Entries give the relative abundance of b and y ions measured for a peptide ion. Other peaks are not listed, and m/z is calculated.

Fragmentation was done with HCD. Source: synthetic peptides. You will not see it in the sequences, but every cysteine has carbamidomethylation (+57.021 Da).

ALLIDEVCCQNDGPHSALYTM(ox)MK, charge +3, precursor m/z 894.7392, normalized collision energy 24
<peaks>
> m/z:147.113, height:0.04, ion:y1
> m/z:185.128, height:0.37, ion:b2
> m/z:298.213, height:0.69, ion:b3
> m/z:411.297, height:0.13, ion:b4
> m/z:526.236, height:0.08, ion:y4
> m/z:526.324, height:0.05, ion:b5
> m/z:626.297, height:0.12, ion:y11^2
> m/z:655.366, height:0.10, ion:b6
> m/z:740.832, height:0.05, ion:y13^2
> m/z:754.435, height:0.09, ion:b7
> m/z:802.384, height:0.06, ion:y6
> m/z:873.421, height:0.10, ion:y7
> m/z:884.876, height:0.20, ion:y15^2
> m/z:960.453, height:0.07, ion:y8
> m/z:964.892, height:0.72, ion:y16^2
> m/z:1014.426, height:0.52, ion:y17^2
> m/z:1078.947, height:0.36, ion:y18^2
> m/z:1136.460, height:1.00, ion:y19^2
> m/z:1193.003, height:0.29, ion:y20^2
> m/z:1249.545, height:0.16, ion:y21^2
> m/z:1251.586, height:0.10, ion:y11
</peaks>

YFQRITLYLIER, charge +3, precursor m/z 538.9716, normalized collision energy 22
<peaks>
> m/z:175.119, height:0.05, ion:y1
> m/z:209.126, height:0.03, ion:y3^2
> m/z:265.668, height:0.16, ion:y4^2
> m/z:298.153, height:0.04, ion:b4^2
> m/z:304.162, height:0.17, ion:y2
> m/z:311.139, height:0.20, ion:b2
> m/z:347.200, height:0.35, ion:y5^2
> m/z:354.695, height:0.07, ion:b5^2
> m/z:403.742, height:0.09, ion:y6^2
> m/z:405.219, height:0.35, ion:b6^2
> m/z:417.246, height:0.74, ion:y3
> m/z:439.198, height:0.02, ion:b3
> m/z:454.266, height:0.02, ion:y7^2
> m/z:461.761, height:0.26, ion:b7^2
> m/z:530.330, height:0.76, ion:y4
> m/z:543.293, height:0.29, ion:b8^2
> m/z:588.859, height:0.11, ion:y9^2
> m/z:595.299, height:0.04, ion:b4
> m/z:599.835, height:0.12, ion:b9^2
> m/z:652.888, height:1.00, ion:y10^2
> m/z:656.377, height:0.02, ion:b10^2
> m/z:693.393, height:0.54, ion:y5
> m/z:708.383, height:0.05, ion:b5
> m/z:720.898, height:0.01, ion:b11^2
> m/z:726.422, height:0.32, ion:y11^2
> m/z:806.477, height:0.15, ion:y6
> m/z:809.430, height:0.13, ion:b6
> m/z:907.525, height:0.05, ion:y7
> m/z:922.515, height:0.25, ion:b7
> m/z:1020.609, height:0.01, ion:y8
> m/z:1085.578, height:0.12, ion:b8
> m/z:1198.662, height:0.02, ion:b9
</peaks>

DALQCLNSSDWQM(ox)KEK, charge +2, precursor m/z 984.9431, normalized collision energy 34
<peaks>
> m/z:147.113, height:0.19, ion:y1
> m/z:187.071, height:1.00, ion:b2
> m/z:276.155, height:0.17, ion:y2
> m/z:300.155, height:0.95, ion:b3
> m/z:404.250, height:0.35, ion:y3
> m/z:428.214, height:0.44, ion:b4
> m/z:551.286, height:0.38, ion:y4
> m/z:588.245, height:0.32, ion:b5
> m/z:679.344, height:0.16, ion:y5
> m/z:701.329, height:0.12, ion:b6
> m/z:771.340, height:0.17, ion:y12^2
> m/z:815.372, height:0.08, ion:b7
> m/z:835.369, height:0.10, ion:y13^2
> m/z:865.424, height:0.44, ion:y6
> m/z:980.451, height:0.14, ion:y7
> m/z:1067.483, height:0.22, ion:y8
> m/z:1104.463, height:0.07, ion:b10
> m/z:1154.515, height:0.32, ion:y9
> m/z:1268.558, height:0.47, ion:y10
> m/z:1381.642, height:0.29, ion:y11
> m/z:1541.672, height:0.34, ion:y12
</peaks>

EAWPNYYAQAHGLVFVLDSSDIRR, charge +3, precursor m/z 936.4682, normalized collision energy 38
<peaks>
> m/z:175.119, height:1.00, ion:y1
> m/z:201.087, height:0.16, ion:b2
> m/z:222.656, height:0.16, ion:y3^2
> m/z:331.220, height:0.07, ion:y2
> m/z:367.201, height:0.26, ion:y6^2
> m/z:444.304, height:0.57, ion:y3
> m/z:733.395, height:0.56, ion:y6
> m/z:738.912, height:0.17, ion:y13^2
> m/z:807.442, height:0.22, ion:y14^2
> m/z:842.960, height:0.16, ion:y15^2
> m/z:848.422, height:0.10, ion:y7
> m/z:906.989, height:0.11, ion:y16^2
> m/z:942.508, height:0.21, ion:y17^2
> m/z:961.506, height:0.07, ion:y8
> m/z:1024.040, height:0.13, ion:y18^2
> m/z:1162.593, height:0.11, ion:y20^2
> m/z:1211.119, height:0.17, ion:y21^2
</peaks>